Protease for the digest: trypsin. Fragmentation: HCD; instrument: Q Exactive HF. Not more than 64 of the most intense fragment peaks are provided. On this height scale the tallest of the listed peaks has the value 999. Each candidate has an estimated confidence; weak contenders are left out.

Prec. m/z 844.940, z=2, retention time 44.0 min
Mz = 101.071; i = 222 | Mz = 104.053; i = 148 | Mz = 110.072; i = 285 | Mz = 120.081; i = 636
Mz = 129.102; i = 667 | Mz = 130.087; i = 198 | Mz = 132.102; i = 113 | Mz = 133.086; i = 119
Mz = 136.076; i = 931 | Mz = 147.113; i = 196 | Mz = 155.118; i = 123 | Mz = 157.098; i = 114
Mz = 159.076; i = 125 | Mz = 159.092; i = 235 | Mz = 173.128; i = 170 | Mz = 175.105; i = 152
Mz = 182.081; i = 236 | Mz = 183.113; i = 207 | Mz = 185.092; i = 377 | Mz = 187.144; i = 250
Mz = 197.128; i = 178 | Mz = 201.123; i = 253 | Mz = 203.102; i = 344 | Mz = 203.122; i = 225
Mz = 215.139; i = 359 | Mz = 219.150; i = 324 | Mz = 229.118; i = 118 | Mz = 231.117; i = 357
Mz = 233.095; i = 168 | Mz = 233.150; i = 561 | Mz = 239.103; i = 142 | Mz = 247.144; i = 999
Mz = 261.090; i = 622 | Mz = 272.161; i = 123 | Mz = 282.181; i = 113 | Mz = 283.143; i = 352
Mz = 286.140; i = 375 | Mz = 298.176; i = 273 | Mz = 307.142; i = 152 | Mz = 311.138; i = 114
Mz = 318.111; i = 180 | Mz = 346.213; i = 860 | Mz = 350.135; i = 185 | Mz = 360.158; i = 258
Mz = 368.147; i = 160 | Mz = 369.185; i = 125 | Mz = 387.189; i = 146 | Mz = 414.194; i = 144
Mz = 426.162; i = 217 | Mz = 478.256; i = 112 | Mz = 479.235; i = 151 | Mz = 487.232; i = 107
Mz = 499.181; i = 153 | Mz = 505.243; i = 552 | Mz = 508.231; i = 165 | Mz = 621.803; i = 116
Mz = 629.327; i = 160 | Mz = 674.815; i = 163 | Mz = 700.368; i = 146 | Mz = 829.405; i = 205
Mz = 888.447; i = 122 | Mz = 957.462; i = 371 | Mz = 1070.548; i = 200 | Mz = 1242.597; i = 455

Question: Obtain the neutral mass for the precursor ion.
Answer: In daltons, 1687.865, from (m/z − 1.00728) × 2.

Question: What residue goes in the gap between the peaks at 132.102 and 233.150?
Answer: Observed 101.048, residue mass 101.048, matched to threonine (T).

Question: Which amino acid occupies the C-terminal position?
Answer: The residue is leucine or isoleucine (L/I).

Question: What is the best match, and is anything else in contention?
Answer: KVASNEAEQLGDLTTL - 99%

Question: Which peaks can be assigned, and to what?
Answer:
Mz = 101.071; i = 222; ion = Q immonium | Mz = 104.053; i = 148; ion = unassigned | Mz = 110.072; i = 285; ion = unassigned | Mz = 120.081; i = 636; ion = unassigned
Mz = 129.102; i = 667; ion = unassigned | Mz = 130.087; i = 198; ion = unassigned | Mz = 132.102; i = 113; ion = y1 | Mz = 133.086; i = 119; ion = unassigned
Mz = 136.076; i = 931; ion = unassigned | Mz = 147.113; i = 196; ion = unassigned | Mz = 155.118; i = 123; ion = unassigned | Mz = 157.098; i = 114; ion = unassigned
Mz = 159.076; i = 125; ion = unassigned | Mz = 159.092; i = 235; ion = unassigned | Mz = 173.128; i = 170; ion = unassigned | Mz = 175.105; i = 152; ion = unassigned
Mz = 182.081; i = 236; ion = unassigned | Mz = 183.113; i = 207; ion = unassigned | Mz = 185.092; i = 377; ion = unassigned | Mz = 187.144; i = 250; ion = unassigned
Mz = 197.128; i = 178; ion = unassigned | Mz = 201.123; i = 253; ion = unassigned | Mz = 203.102; i = 344; ion = unassigned | Mz = 203.122; i = 225; ion = unassigned
Mz = 215.139; i = 359; ion = y2-H2O | Mz = 219.150; i = 324; ion = unassigned | Mz = 229.118; i = 118; ion = unassigned | Mz = 231.117; i = 357; ion = unassigned
Mz = 233.095; i = 168; ion = unassigned | Mz = 233.150; i = 561; ion = y2 | Mz = 239.103; i = 142; ion = unassigned | Mz = 247.144; i = 999; ion = unassigned
Mz = 261.090; i = 622; ion = unassigned | Mz = 272.161; i = 123; ion = unassigned | Mz = 282.181; i = 113; ion = b3-NH3 | Mz = 283.143; i = 352; ion = unassigned
Mz = 286.140; i = 375; ion = unassigned | Mz = 298.176; i = 273; ion = unassigned | Mz = 307.142; i = 152; ion = unassigned | Mz = 311.138; i = 114; ion = unassigned
Mz = 318.111; i = 180; ion = unassigned | Mz = 346.213; i = 860; ion = unassigned | Mz = 350.135; i = 185; ion = unassigned | Mz = 360.158; i = 258; ion = unassigned
Mz = 368.147; i = 160; ion = unassigned | Mz = 369.185; i = 125; ion = unassigned | Mz = 387.189; i = 146; ion = unassigned | Mz = 414.194; i = 144; ion = unassigned
Mz = 426.162; i = 217; ion = unassigned | Mz = 478.256; i = 112; ion = unassigned | Mz = 479.235; i = 151; ion = b9^2 | Mz = 487.232; i = 107; ion = unassigned
Mz = 499.181; i = 153; ion = unassigned | Mz = 505.243; i = 552; ion = unassigned | Mz = 508.231; i = 165; ion = unassigned | Mz = 621.803; i = 116; ion = b12^2
Mz = 629.327; i = 160; ion = b6 | Mz = 674.815; i = 163; ion = unassigned | Mz = 700.368; i = 146; ion = b7 | Mz = 829.405; i = 205; ion = b8
Mz = 888.447; i = 122; ion = unassigned | Mz = 957.462; i = 371; ion = b9 | Mz = 1070.548; i = 200; ion = b10 | Mz = 1242.597; i = 455; ion = b12

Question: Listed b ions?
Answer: b6, b7, b8, b9, b10 and b12.

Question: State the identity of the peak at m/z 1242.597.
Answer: It is b12 at m/z 1242.597: the first 12 residues (KVASNEAEQLGD), charge 1+.

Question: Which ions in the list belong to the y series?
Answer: y1 and y2.

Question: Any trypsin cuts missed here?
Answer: The chain stayed uncut after K1, which makes 1.